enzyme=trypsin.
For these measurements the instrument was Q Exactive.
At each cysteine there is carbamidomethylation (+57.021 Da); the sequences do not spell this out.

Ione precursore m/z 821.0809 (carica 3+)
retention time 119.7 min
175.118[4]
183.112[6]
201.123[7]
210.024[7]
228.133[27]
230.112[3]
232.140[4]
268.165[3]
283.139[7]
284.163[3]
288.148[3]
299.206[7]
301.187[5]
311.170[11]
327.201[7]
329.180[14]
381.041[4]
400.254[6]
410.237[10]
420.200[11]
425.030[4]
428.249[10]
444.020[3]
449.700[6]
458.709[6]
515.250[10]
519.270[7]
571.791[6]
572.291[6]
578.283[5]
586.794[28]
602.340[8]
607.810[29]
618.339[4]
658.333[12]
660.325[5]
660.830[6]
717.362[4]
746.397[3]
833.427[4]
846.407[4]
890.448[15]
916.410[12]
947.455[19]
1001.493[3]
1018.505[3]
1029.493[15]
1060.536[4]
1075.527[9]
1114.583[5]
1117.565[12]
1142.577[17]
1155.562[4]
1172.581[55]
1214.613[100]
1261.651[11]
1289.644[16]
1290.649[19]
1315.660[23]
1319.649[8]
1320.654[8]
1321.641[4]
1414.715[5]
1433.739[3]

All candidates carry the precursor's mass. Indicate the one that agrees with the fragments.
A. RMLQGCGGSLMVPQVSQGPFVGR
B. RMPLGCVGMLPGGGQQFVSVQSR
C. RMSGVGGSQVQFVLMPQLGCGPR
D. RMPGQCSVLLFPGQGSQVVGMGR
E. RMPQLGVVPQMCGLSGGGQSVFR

The peptide is RMPGQCSVLLFPGQGSQVVGMGR (D).

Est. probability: 0.99
Marked peaks:
y1 175.118
y2 232.140
int PGQ 283.139
b2 288.148
int QVV 327.201
y4 420.200
b8-H2O 2+ 449.700
b8 2+ 458.709
b9 2+ 515.250
y5 519.270
b10 2+ 571.791
b10 2+ isotope 572.291
y12-NH3 2+ 578.283
y12 2+ 586.794
y6 618.339
y13 2+ 660.325
y13 2+ isotope 660.830
y7 746.397
y8 833.427
y9 890.448
b8 916.410
a9 1001.493
y10 1018.505
b9 1029.493
y11 1075.527
a10 1114.583
b10 1142.577
y12-NH3 1155.562
y12 1172.581
a11 1261.651
b11 1289.644
b11 isotope 1290.649
y13 1319.649
y13 isotope 1320.654
y14-H2O 1414.715